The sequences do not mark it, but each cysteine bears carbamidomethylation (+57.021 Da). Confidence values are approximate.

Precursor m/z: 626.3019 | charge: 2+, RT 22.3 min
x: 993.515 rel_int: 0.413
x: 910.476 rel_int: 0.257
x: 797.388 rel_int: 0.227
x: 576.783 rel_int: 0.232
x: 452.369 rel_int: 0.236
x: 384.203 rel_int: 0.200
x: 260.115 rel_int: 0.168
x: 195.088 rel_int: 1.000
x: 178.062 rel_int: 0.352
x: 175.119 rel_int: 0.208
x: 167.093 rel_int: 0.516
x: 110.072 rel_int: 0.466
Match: GHM[+15.9949]LENHIER (90%)
Mods: oxidation on M3
Elemental formula: C51H82N18O17S
Calculated mass: 1250.5826 Da
Intensity explained: 72%
Source protein: Inter-alpha-trypsin inhibitor heavy chain H1 (ITIH1, A0A9L0S1S1)
Position in protein: 554-563
Precursor neutral mass: 1250.589 Da
Order taken from the database: G1-H2, E5-E9
Explained peaks:
195.088,b2
167.093,a2
110.072,H immonium
993.515,y8-CH4SO
910.476,y7
797.388,y6
175.119,y1

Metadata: Source organism: Equus caballus. The proteins underwent trypsin digestion. Acquisition instrument: Q Exactive.